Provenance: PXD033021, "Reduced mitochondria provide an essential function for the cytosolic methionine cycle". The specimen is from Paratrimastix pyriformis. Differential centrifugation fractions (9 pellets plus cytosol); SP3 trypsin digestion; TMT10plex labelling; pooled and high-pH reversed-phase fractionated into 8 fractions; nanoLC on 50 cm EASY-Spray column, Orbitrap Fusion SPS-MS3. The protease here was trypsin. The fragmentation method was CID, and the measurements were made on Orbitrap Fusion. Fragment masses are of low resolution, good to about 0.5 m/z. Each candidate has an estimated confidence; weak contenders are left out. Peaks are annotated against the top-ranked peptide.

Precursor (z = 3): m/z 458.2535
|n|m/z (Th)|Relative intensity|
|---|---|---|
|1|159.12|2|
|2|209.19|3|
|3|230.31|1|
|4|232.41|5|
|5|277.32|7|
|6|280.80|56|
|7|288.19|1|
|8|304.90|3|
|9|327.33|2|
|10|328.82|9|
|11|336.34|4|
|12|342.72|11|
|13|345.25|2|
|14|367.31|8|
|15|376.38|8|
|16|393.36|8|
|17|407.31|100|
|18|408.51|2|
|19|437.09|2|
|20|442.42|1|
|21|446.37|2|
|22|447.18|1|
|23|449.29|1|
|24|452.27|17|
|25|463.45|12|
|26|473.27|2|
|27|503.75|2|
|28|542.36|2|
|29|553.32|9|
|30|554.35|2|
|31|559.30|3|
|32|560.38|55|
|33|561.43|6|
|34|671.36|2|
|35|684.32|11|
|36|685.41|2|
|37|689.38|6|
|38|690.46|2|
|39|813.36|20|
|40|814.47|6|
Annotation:
m/z 159.12: immonium W
m/z 232.41: y2 2+
m/z 277.32: b2 2+
m/z 280.80: y3 2+
m/z 336.34: y4-H2O 2+
m/z 342.72: b3 2+
m/z 345.25: y4 2+
m/z 367.31: b1
m/z 376.38: y1
m/z 407.31: b4 2+
m/z 446.37: y2-NH3
m/z 452.27: precursor-H2O 3+
m/z 463.45: y2
m/z 542.36: y3-H2O
m/z 553.32: b2
m/z 554.35: b2 iso1
m/z 560.38: y3
m/z 561.43: y3 iso1
m/z 684.32: b3
m/z 685.41: b3 iso1
m/z 689.38: y4
m/z 690.46: y4 iso1
m/z 813.36: b4
m/z 814.47: b4 iso1
Peptide: (tmt)-HWMEPSK(tmt), high, 99%
Error: +0.9 ppm
Intensity explained: 89%
Species: Paratrimastix pyriformis